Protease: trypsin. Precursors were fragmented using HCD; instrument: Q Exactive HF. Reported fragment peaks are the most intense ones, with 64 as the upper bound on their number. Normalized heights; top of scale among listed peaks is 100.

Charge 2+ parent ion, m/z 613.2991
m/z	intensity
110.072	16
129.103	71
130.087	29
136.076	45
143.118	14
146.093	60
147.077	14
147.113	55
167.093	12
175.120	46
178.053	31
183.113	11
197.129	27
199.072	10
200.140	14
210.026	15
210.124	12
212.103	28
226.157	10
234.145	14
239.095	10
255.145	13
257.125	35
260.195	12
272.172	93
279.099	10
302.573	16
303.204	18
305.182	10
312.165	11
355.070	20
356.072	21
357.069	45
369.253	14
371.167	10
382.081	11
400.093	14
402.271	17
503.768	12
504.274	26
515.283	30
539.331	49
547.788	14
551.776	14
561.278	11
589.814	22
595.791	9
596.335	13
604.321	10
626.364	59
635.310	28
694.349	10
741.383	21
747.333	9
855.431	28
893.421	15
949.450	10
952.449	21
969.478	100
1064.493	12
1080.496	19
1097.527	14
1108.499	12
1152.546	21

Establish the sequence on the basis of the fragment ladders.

The precursor has m/z 613.2991 and charge 2+, which gives a neutral mass of 1224.584 Da.

Reading the y ions from the C-terminus, with water plus a proton (19.018) as the start:
y1 175.120: +156.102 = R
y2 272.172: +97.052 = P
y 539.331: +267.159 = a stretch that the mass alone does not identify
y 626.364: +87.033 = S
y 741.383: +115.019 = D
y 855.431: +114.048 = N
y 969.478: +114.047 = N
y 1097.527: +128.049 = Q
Difference between MH+ and the last y ion: 128.06 = A with the terminal +57.02

From a start of one proton (1.007), the b ions read from the N-terminal end:
b2 257.125: +256.118 = a mass that would fit Q + Q
b3 371.167: +114.042 = N

That gives (+57.02)-AQNNDS<gap 267.159>PR; these steps do not settle the rest.

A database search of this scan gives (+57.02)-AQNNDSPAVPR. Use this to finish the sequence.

267.159 Da is PAV, whose residues add up to 267.158.
Its calculated mass is 1224.585 Da, and the precursor gives 1224.584.

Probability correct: 90%
Fragment assignments:
* 175.12 = y1
* 255.15 = y2-NH3
* 257.13 = b2
* 272.17 = y2
* 371.17 = b3
* 539.33 = y5
* 626.36 = y6
* 741.38 = y7
* 855.43 = y8
* 952.45 = y9-NH3
* 969.48 = y9
* 1097.53 = y10